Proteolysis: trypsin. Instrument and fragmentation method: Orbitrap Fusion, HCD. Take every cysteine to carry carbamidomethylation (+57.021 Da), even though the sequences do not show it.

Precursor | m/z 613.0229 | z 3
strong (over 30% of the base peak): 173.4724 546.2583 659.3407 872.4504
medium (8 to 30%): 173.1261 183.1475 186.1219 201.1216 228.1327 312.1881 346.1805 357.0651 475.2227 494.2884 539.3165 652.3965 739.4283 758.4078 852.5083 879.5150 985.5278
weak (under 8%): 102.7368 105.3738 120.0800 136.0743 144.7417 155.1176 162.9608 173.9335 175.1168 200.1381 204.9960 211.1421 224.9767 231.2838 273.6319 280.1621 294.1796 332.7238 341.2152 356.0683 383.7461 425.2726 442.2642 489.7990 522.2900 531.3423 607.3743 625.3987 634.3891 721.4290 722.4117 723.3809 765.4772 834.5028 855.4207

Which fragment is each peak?
* 546.2583 = y5
* 659.3407 = y6
* 872.4504 = y8
* 475.2227 = y4
* 652.3965 = int(PITINL)
* 758.4078 = y7
* 201.1216 = b2
* 228.1327 = int(IN)
* 346.1805 = y3
* 539.3165 = int(PITIN)
* 183.1475 = int(PI-CO)
* 739.4283 = b7
* 985.5278 = y9
* 312.1881 = int(PIT)
* 852.5083 = b8
* 173.1261 = a2
* 494.2884 = b5-H2O
* 341.2152 = int(INL)
* 855.4207 = y8-NH3
* 834.5028 = b8-H2O
* 425.2726 = int(PITI)
* 607.3743 = b6-H2O
* 200.1381 = int(IN-CO)
* 294.1796 = int(PIT-H2O)
* 175.1168 = y1
* 442.2642 = int(ITIN)
* 211.1421 = int(PI)
* 280.1621 = b3-H2O
* 273.6319 = y5^2

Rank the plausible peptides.
LSPITINLINVLAENGR
Match probability: 0.99